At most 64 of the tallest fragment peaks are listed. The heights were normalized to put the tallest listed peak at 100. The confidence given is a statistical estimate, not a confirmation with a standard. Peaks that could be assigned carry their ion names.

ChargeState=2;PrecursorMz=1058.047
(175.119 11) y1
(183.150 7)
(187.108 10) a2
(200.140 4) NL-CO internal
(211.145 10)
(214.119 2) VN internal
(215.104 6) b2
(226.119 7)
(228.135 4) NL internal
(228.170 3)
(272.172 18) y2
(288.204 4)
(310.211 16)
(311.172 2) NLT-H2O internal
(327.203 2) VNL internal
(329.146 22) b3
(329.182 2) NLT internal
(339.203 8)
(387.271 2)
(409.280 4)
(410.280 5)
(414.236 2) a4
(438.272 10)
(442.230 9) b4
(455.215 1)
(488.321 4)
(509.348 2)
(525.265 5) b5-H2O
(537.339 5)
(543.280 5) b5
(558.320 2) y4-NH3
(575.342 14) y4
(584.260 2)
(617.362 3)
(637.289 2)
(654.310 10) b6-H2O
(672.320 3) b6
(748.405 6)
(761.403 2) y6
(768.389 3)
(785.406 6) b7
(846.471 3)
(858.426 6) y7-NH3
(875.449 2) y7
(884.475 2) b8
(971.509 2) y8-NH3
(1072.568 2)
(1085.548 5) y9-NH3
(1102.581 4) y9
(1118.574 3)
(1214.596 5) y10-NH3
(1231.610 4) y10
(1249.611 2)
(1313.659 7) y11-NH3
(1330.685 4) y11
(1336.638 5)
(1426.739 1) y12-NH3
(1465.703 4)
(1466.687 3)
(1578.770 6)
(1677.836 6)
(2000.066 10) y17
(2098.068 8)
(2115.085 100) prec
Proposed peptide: DVNLTEIVENINGEFRPR
Estimated probability: 99%
Other contenders: none close
Calculated monoisotopic mass: 2114.0756 Da
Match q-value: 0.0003
Taxon: Sordaria macrospora
Measured neutral mass: 2114.079 Da

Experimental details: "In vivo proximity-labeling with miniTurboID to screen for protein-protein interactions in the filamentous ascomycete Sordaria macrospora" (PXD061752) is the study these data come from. The sample was prepared from Sordaria macrospora. Sample details: material: mycelium, biotin affinity-enriched proteins; medium: Biomalt maize medium. Protein digestion was performed with trypsin. Measurements were performed with Q Exactive HF as the instrument. Multiply charged fragments may be listed at their singly charged m/z, since the data were charge-deconvoluted.